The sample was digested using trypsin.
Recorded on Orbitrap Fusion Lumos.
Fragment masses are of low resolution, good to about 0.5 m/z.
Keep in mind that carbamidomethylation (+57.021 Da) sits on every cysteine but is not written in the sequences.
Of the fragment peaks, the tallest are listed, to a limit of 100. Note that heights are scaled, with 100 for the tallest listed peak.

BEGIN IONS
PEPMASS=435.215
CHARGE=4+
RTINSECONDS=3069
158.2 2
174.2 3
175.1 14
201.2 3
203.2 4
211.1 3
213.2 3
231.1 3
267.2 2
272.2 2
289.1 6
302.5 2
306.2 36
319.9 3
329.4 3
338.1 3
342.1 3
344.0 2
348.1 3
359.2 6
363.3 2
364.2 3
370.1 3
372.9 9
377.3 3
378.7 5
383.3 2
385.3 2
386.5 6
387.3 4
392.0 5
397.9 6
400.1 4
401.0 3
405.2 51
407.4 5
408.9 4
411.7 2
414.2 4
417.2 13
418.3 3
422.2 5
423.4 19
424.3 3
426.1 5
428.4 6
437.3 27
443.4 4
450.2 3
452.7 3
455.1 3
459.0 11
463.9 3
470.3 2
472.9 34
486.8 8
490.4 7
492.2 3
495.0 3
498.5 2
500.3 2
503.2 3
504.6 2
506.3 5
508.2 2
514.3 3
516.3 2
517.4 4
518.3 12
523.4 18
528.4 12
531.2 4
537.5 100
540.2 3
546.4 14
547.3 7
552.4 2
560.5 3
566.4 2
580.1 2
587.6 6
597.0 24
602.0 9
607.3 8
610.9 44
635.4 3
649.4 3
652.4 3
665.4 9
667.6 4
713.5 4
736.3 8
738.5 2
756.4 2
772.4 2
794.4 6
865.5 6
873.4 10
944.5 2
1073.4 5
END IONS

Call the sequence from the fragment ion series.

Converting the precursor at m/z 435.215 (4+) to neutral mass gives 1736.831 Da.

y-ion series, C-terminus onward, starting at 19.018 (water plus a proton):
y1 175.1: +156.1 = R
y2 306.2: +131.1 = M
y3 405.2: +99.0 = V
y4 518.3: +113.1 = L/I
y5 665.4: +147.1 = F
y6 794.4: +129.0 = E
y7 865.5: +71.1 = A
Remaining mass between the last y ion and MH+: 872.3 = a gap, not read here

The b series goes from the N-terminus, and its starting value is a proton (1.007):
b? 607.3: +606.3 = a gap, not read here
b? 736.3: +129.0 = E
b? 873.4: +137.1 = H
b? 944.5: +71.1 = A
b? 1073.4: +128.9 = E

The steps fix [606.3 Da]EHAEFLVMR, where a mass stands for residues that they leave open. Each L may be isoleucine.

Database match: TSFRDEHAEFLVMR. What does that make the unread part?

606.3 Da is TSFRD, whose residues add up to 606.276.
Total: 1736.830 Da calculated, 1736.831 Da from the precursor.

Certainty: 0.99
Matched peaks:
* 175.1 = y1
* 306.2 = y2
* 405.2 = y3
* 437.3 = b7 2+
* 472.9 = b8 2+
* 518.3 = y4
* 528.4 = b9-H2O 2+
* 537.5 = b9 2+
* 546.4 = y13 3+
* 602.0 = b10-H2O 2+
* 607.3 = b5
* 610.9 = b10 2+
* 665.4 = y5
* 736.3 = b6
* 794.4 = y6
* 865.5 = y7
* 873.4 = b7
* 944.5 = b8
* 1073.4 = b9